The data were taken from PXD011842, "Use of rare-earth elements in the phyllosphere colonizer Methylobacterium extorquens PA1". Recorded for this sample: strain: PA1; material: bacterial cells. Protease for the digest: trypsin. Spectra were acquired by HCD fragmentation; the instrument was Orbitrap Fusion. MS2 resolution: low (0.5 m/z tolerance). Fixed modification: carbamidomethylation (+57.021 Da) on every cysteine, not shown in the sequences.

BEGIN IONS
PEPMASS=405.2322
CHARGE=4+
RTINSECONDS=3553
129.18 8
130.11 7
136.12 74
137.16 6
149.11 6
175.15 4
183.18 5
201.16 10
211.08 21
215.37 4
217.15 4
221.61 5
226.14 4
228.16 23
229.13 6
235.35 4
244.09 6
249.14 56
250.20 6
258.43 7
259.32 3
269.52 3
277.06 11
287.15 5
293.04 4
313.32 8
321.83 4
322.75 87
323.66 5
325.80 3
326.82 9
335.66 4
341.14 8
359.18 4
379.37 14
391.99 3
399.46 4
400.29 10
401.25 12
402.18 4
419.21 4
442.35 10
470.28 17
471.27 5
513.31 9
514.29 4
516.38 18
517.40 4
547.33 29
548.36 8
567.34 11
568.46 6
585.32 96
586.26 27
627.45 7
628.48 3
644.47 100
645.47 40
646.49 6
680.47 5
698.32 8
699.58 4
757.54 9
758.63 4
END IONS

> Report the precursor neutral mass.
1616.900 Da, which is the difference m/z − 1.00728 multiplied by 4.

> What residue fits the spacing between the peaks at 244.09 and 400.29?
The gap comes to 156.20. The residue that fits is arginine (R), residue mass 156.10.

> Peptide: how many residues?
It contains 13 residues.

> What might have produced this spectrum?
1) ARLEDIYLPFRPK, probability 99%

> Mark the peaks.
129.18	y(1)-18
136.12	immonium Y
211.08	b(2)-17
226.14	y(2)-18
228.16	b(2)
244.09	y(2)
313.32	a(3)
322.75	y(5)(2+)
379.37	y(6)(2+)
400.29	y(3)
470.28	b(4)
471.27	b(4) M+1
516.38	y(12)(3+)
547.33	y(4)
548.36	y(4) M+1
567.34	b(5)-18
585.32	b(5)
586.26	b(5) M+1
644.47	y(5)
645.47	y(5) M+1
698.32	b(6)
757.54	y(6)
758.63	y(6) M+1